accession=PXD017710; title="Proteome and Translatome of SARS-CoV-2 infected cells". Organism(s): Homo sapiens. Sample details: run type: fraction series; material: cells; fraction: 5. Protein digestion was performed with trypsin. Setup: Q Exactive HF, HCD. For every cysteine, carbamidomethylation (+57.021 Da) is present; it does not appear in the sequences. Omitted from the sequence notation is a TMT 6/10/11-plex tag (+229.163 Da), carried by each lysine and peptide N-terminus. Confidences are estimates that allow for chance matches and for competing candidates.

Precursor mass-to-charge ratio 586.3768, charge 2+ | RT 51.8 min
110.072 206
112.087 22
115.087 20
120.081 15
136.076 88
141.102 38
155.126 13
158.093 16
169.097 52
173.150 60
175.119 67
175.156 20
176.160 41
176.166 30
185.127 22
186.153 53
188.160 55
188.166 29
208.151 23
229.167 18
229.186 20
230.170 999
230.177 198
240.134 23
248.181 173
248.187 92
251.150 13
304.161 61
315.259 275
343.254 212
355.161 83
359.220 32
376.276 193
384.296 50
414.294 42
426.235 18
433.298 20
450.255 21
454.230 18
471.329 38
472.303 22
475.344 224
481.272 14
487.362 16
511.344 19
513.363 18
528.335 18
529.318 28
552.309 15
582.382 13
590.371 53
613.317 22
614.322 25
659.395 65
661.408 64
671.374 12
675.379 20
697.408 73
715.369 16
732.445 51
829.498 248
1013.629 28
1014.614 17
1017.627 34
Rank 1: LPAADVK [99%]
Theoretical neutral mass: 1170.7378 Da
Precursor mass error: +1.1 ppm
Explained intensity: 56%
Backbone bonds with an ion: 6 of 6
From protein: Vacuolar protein sorting-associated protein 33A (VPS33A, Q96AX1)
Location: 71-77
Fragment ions:
230.170 → whole tag
240.134 → PAA internal
315.259 → a(1)
343.254 → b(1)
355.161 → PAAD internal
376.276 → y(1)
454.230 → PAADV internal
475.344 → y(2)
511.344 → b(3)
582.382 → b(4)
590.371 → y(3)
661.408 → y(4)
697.408 → b(5)
732.445 → y(5)
829.498 → y(6)